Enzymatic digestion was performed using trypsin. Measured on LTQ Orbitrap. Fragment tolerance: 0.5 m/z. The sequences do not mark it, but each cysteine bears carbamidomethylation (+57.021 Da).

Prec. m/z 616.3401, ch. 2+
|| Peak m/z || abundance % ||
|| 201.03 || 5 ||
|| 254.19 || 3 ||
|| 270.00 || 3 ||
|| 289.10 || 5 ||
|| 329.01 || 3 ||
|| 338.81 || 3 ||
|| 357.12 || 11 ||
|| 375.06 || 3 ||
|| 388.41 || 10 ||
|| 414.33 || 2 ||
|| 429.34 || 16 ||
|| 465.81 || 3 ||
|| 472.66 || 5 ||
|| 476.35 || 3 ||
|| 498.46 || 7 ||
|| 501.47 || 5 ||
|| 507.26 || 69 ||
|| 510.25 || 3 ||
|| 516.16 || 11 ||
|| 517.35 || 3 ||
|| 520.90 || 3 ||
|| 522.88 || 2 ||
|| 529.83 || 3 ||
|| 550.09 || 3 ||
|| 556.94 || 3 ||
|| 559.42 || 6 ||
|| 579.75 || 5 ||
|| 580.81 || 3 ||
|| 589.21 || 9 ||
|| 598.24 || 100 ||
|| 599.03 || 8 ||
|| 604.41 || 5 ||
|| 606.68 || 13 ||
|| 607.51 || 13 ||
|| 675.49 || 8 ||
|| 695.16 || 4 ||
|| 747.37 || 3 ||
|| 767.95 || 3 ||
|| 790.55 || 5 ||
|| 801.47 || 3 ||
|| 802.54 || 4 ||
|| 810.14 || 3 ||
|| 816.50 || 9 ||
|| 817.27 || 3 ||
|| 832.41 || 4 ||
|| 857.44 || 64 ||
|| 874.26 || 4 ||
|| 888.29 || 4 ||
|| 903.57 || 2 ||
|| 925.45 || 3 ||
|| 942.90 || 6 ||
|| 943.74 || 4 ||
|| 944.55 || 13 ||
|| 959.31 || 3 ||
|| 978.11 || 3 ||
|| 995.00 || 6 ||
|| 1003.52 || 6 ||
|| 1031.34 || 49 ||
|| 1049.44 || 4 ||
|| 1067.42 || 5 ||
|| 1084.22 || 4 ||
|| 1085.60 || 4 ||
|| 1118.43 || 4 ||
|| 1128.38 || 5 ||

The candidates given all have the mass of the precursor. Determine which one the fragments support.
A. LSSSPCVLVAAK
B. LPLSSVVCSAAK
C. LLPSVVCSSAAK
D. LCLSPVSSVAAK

A
Matched fragment ions of the b and y series: 15 for A, 6 for B, 6 for C and 6 for D.

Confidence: firm, 99%
Identified fragments:
ion	m/z
b3-H2O	270.00
y3	289.10
b4-H2O	357.12
b4	375.06
y4	388.41
y8 2+	429.34
y5	501.47
y10-H2O 2+	507.26
y10 2+	516.16
parent-H2O 2+	607.51
a8	816.50
y8	857.44
b9-H2O	925.45
y9	944.55
y10	1031.34
b11	1085.60
y11	1118.43